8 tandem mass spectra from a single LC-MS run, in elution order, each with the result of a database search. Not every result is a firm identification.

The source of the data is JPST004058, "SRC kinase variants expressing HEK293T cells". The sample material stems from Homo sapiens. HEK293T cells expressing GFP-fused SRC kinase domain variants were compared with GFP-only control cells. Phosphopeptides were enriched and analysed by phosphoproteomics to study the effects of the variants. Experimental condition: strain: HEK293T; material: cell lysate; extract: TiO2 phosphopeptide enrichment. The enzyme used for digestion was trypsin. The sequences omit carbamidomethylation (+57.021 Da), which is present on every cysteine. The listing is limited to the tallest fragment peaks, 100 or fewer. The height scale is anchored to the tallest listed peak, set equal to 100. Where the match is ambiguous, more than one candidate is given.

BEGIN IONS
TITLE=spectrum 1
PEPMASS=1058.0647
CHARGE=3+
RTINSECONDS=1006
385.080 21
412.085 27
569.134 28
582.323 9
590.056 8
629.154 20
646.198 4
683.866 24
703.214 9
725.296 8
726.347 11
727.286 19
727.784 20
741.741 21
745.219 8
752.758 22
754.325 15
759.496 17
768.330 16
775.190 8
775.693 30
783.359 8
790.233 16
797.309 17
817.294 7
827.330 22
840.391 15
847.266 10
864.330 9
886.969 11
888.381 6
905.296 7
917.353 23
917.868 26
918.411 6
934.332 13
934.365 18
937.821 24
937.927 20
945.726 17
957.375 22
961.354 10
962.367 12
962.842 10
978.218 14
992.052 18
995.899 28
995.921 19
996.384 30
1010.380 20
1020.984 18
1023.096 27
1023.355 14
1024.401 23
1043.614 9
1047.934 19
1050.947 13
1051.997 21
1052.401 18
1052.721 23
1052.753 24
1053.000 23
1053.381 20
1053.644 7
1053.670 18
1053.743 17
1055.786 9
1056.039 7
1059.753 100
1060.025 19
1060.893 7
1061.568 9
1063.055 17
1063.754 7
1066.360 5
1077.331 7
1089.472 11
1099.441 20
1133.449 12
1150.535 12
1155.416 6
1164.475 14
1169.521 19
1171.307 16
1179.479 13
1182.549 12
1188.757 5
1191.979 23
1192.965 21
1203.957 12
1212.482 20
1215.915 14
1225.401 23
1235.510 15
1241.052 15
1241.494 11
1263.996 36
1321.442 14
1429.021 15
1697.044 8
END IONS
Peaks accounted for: 629.154 (b6-17), 646.198 (b6), 703.214 (b7), 726.347 (y7), 783.359 (y8), 790.233 (b8), 840.391 (y9), 847.266 (b9), 917.353 (y20(2+)), 1052.401 (precursor-17(3+)), 1066.360 (b22(2+)), 1099.441 (y23(2+)), 1191.979 (y26(2+)), 1225.401 (b13), 1235.510 (y27(2+)), 1263.996 (y28(2+)), 1321.442 (b14-18), 1429.021 (y30(2+))
Plausible peptides:
#1 SGGNSY(+79.97)GSGGASYNPGSHGGY(+79.97)GGGSGGGSSYQGK: possible, 55%
#2 S(+79.97)GGNSYGSGGASYNPGSHGGY(+79.97)GGGSGGGSSYQGK: unlikely, 10%
#3 SGGNS(+79.97)YGSGGASYNPGSHGGY(+79.97)GGGSGGGSSYQGK: unlikely, 10%
#4 SGGNSY(+79.97)GSGGASY(+79.97)NPGSHGGYGGGSGGGSSYQGK: unlikely, 10%
#5 anything else: unlikely, 15%
These differ only in where the modification sits.
Species: Homo sapiens

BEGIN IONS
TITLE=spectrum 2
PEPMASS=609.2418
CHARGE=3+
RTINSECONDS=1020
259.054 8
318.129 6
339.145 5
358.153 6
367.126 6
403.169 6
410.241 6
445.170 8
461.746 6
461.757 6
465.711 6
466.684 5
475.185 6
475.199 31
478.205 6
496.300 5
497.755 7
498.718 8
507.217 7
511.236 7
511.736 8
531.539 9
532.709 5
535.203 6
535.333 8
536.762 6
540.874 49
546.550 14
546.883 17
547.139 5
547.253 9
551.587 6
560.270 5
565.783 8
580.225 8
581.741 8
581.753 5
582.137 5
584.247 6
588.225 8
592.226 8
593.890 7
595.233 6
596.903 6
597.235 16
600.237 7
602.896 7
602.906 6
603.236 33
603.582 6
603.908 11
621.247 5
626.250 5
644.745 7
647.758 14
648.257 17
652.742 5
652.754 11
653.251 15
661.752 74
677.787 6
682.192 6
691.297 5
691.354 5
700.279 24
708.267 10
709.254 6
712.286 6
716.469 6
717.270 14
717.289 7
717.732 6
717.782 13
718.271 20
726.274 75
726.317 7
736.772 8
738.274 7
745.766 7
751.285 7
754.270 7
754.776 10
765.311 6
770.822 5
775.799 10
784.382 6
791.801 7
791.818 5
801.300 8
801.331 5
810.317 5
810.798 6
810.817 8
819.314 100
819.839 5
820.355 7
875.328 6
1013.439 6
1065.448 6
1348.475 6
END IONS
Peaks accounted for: 403.169 (y6(2+)), 445.170 (int WEE), 466.684 (y8-17(2+)), 475.199 (y8(2+)), 532.709 (y9(2+)), 580.225 (y14(3+)), 588.225 (y10-18(2+)), 597.235 (y10(2+)), 603.236 (precursor-18(3+)), 652.754 (y11-18(2+)), 653.251 (y11-18(2+) M+1), 661.752 (y11(2+)), 717.270 (y12-18(2+)), 726.274 (y12(2+)), 810.317 (y13-18(2+)), 810.798 (y13-17(2+)), 810.817 (y13-18(2+) M+1), 819.314 (y13(2+))
Plausible peptides:
#1 STWEEEDSGY(+79.97)GSSRR: confident, 98%
Chemical formula: C71H105N22O33P; Explained intensity: 40%; Species: Homo sapiens

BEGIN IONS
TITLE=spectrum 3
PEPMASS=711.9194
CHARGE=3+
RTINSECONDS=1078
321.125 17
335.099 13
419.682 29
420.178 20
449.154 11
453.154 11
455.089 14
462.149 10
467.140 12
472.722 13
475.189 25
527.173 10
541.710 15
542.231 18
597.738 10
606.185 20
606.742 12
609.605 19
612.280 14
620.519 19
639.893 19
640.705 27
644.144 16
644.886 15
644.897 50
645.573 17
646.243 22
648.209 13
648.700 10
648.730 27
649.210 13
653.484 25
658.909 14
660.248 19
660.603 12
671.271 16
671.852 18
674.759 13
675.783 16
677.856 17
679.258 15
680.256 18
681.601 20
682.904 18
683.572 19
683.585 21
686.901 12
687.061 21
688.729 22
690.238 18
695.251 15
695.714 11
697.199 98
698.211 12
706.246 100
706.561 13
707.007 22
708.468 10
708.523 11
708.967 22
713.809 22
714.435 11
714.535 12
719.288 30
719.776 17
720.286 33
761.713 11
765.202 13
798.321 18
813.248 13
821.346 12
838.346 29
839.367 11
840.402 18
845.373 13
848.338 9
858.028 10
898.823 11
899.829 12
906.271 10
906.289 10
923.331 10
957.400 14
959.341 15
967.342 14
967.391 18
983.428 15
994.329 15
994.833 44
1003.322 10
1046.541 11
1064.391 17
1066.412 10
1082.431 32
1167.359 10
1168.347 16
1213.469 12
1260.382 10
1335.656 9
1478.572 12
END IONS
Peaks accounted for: 321.125 (b3-18), 419.682 (y5(2+)), 453.154 (b7-18(2+)), 462.149 (b7(2+)), 475.189 (y6-18(2+)), 541.710 (y7(2+)), 644.897 (y13(3+)), 648.700 (b10(2+)), 679.258 (precursor-98(3+)), 697.199 (b5), 706.246 (precursor-17(3+)), 719.288 (y10(2+)), 838.346 (y5), 906.271 (b7-17), 967.391 (y6), 994.329 (b14(2+)), 1064.391 (y7-18), 1082.431 (y7), 1167.359 (b9)
Plausible peptides:
#1 SNHY(+79.97)DPEEDEEY(+79.97)YRK: possible, 55%
#2 SNHY(+79.97)DPEEDEEYY(+79.97)RK: unlikely, 30%
#3 anything else: unlikely, 15%
These differ only in where the modification sits.
Species: Homo sapiens

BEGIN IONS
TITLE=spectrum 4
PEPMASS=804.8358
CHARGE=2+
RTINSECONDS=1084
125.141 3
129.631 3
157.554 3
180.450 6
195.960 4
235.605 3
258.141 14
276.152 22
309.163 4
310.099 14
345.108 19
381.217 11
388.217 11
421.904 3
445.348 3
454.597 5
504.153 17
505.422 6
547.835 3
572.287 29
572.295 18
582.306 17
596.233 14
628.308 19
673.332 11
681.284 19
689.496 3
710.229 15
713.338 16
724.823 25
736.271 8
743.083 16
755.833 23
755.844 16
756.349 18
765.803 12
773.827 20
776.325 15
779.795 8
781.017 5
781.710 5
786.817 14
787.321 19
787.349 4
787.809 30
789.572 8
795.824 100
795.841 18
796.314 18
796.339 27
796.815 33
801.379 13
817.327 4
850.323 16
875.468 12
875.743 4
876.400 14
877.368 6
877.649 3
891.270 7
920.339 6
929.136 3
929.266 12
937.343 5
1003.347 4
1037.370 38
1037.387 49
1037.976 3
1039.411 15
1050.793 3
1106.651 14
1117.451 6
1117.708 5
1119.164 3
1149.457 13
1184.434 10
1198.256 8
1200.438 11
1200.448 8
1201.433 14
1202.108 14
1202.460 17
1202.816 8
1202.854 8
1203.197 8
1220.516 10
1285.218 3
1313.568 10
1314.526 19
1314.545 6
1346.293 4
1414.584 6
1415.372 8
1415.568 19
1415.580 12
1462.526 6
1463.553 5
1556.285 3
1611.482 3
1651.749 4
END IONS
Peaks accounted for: 572.287 (b5), 673.332 (b6), 755.844 (precursor-98(2+)), 756.349 (precursor-98(2+) M+1), 776.325 (y12(2+)), 795.824 (precursor-18(2+)), 796.314 (precursor-17(2+)), 796.815 (precursor-17(2+) M+1), 1037.387 (y8), 1200.448 (y9), 1414.584 (y11)
Plausible peptides:
#1 GHTLYTSDY(+79.97)TNEK: confident, 98%
Chemical formula: C66H98N17O28P; Explained intensity: 24%; Species: Homo sapiens

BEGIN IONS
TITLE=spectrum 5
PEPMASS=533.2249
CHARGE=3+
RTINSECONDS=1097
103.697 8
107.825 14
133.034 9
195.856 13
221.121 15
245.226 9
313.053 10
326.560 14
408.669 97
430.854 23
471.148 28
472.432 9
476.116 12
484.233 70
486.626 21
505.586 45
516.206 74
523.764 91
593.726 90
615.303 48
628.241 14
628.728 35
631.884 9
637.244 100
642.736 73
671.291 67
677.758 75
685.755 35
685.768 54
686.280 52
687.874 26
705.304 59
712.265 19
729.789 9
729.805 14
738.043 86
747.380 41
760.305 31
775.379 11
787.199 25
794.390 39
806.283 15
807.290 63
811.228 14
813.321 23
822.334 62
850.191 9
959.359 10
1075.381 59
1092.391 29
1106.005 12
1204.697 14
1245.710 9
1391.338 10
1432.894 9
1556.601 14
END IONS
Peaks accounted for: 593.726 (y9(2+)), 628.241 (y10-18(2+)), 628.728 (y10-17(2+)), 637.244 (y10(2+)), 685.768 (y11(2+)), 712.265 (b6)
Plausible peptides:
#1 NLPSGY(+79.97)GY(+79.97)RPASR: probable, 85%
#2 anything else: unlikely, 15%
Chemical formula: C63H98N20O25P2; Explained intensity: 16%; Species: Homo sapiens

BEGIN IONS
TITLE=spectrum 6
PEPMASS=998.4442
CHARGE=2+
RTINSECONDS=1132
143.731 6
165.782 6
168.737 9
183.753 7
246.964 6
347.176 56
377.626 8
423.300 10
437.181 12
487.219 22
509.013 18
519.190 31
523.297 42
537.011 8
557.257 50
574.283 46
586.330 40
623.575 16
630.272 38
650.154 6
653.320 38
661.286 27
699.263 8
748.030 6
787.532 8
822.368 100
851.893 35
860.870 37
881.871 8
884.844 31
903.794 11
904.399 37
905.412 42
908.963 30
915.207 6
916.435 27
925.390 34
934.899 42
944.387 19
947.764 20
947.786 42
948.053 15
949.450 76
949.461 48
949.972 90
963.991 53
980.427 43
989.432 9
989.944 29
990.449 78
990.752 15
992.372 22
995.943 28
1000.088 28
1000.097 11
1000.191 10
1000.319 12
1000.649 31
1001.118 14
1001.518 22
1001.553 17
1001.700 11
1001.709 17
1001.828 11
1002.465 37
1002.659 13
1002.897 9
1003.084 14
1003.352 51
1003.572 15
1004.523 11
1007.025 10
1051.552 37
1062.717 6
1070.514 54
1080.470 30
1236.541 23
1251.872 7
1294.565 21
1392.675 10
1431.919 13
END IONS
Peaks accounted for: 519.190 (y3), 557.257 (b6-17), 574.283 (b6), 851.893 (y15-18(2+)), 860.870 (b16(2+)), 904.399 (y16(2+)), 916.435 (b10), 925.390 (b17(2+)), 949.450 (precursor-98(2+)), 989.432 (precursor-18(2+)), 989.944 (precursor-17(2+)), 1236.541 (y10)
Plausible peptides:
#1 TSSAQVEGGVHSLHSY(+79.97)EK: probable, 85%
#2 anything else: unlikely, 15%
Chemical formula: C81H127N24O33P; Explained intensity: 21%; Species: Homo sapiens

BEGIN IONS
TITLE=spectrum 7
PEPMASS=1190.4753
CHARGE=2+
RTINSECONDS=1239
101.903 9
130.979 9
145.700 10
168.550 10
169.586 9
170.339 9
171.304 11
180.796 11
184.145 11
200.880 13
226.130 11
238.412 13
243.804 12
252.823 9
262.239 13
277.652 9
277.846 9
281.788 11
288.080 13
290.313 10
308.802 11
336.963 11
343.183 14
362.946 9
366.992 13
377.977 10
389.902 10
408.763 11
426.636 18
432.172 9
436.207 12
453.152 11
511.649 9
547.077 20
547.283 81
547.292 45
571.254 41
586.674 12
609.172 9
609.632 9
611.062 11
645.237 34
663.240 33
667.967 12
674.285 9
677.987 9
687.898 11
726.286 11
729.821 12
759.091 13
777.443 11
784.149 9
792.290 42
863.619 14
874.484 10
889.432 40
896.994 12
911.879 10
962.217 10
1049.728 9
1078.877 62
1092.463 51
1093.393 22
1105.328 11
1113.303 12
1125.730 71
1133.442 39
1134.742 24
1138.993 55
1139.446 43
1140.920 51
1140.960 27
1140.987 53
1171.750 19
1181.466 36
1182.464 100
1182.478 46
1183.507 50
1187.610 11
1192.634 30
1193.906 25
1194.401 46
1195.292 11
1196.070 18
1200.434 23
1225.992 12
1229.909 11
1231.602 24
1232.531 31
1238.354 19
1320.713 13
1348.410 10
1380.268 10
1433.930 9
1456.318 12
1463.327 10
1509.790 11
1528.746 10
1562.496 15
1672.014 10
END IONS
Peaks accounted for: 547.283 (y6), 645.237 (b6-18), 663.240 (b6), 792.290 (b7), 889.432 (y9), 1181.466 (precursor-18(2+))
Plausible peptides:
#1 TSTEDEEPTEEY(+79.97)ENVGNAASK: possible, 55%
#2 anything else: possible, 45%

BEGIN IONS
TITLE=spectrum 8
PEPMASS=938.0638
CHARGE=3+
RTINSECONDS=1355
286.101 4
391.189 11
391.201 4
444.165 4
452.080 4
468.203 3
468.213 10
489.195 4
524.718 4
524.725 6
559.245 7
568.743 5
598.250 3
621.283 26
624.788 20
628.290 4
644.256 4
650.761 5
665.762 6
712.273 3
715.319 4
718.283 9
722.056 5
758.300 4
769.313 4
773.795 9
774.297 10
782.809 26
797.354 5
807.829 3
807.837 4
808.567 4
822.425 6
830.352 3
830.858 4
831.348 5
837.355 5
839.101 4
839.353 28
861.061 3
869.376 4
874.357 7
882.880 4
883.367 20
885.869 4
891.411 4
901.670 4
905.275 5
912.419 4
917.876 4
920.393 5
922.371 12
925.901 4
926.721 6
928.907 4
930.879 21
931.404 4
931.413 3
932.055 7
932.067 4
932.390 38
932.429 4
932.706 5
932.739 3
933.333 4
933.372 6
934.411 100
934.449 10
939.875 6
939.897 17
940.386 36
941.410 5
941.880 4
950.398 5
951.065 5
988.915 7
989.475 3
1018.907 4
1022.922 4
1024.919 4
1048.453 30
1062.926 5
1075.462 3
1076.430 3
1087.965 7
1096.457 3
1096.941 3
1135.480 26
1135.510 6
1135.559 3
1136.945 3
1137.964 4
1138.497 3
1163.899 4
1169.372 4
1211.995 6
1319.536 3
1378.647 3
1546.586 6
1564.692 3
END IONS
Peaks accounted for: 391.189 (y3), 524.725 (y9(2+)), 559.245 (y10-18(2+)), 621.283 (y5), 624.788 (y11(2+)), 665.762 (b12-18(2+)), 718.283 (b13(2+)), 773.795 (b14-18(2+)), 774.297 (b14-17(2+)), 782.809 (b14(2+)), 830.352 (b15-18(2+)), 830.858 (b15-18(2+) M+1), 837.355 (y7), 839.353 (b15(2+)), 874.357 (b16-17(2+)), 882.880 (b16(2+)), 930.879 (b17-18(2+)), 932.055 (precursor-18(3+)), 932.390 (precursor-17(3+)), 934.411 (y8), 939.897 (b17(2+)), 1018.907 (y18(2+)), 1022.922 (b19-18(2+)), 1048.453 (y9), 1076.430 (b9), 1096.457 (b20(2+)), 1135.480 (y10), 1137.964 (b21-18(2+)), 1319.536 (b24(2+)), 1546.586 (b14-18)
Plausible peptides:
#1 RGPNYTSGY(+79.97)GTNSELSNPSETESER: possible, 45%
#2 RGPNY(+79.97)TSGYGTNSELSNPSETESER: possible, 40%
These differ only in where the modification sits.
Species: Homo sapiens